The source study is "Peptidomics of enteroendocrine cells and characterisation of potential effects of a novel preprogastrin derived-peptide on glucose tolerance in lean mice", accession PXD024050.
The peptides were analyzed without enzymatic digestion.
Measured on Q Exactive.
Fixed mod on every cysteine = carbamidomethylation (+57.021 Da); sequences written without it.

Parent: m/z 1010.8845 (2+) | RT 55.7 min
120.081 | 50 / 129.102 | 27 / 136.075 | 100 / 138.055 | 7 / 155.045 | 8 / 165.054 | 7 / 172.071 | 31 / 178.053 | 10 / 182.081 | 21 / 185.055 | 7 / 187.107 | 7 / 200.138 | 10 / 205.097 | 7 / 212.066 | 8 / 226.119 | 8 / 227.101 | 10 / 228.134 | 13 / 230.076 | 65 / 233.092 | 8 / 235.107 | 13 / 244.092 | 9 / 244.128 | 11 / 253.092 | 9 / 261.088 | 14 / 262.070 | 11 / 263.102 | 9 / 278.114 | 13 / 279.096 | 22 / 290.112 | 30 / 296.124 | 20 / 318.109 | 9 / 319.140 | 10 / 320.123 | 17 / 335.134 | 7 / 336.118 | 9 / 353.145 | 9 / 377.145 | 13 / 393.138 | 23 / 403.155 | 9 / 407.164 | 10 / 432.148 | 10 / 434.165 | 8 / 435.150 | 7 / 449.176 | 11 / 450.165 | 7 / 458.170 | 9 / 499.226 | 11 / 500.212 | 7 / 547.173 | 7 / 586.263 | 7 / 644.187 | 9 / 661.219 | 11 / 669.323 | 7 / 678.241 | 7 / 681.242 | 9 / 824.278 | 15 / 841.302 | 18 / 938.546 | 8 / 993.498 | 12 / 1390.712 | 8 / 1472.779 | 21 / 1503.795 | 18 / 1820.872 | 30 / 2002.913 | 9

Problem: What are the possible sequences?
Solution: DNYGGGNYGSGSYNDFGNY, probability 0.99

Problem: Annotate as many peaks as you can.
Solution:
Imm-F 120.081
Imm-Y 136.075
int. GN 172.071
y1+ 182.081
int. FG 205.097
b2-H2O+ 212.066
b2+ 230.076
int. DF-CO 235.107
int. DF 263.102
y2-H2O+ 278.114
y2-NH3+ 279.096
y2+ 296.124
int. FGN 319.140
int. DFG 320.123
y3-H2O+ 335.134
y3-NH3+ 336.118
y3+ 353.145
int. NDF 377.145
b3+ 393.138
b4-H2O+ 432.148
int. NDFG 434.165
b4+ 450.165
y4+ 500.212
b6-NH3+ 547.173
b7-NH3+ 661.219
b7+ 678.241
b8-NH3+ 824.278
b8+ 841.302

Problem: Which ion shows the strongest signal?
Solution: The ion observed at m/z 136.075 is Imm-Y. It represents the immonium ion of tyrosine.

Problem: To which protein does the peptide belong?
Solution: Heterogeneous nuclear ribonucleoproteins A2/B1 (Hnrnpa2b1, O88569), residues 288 to 306.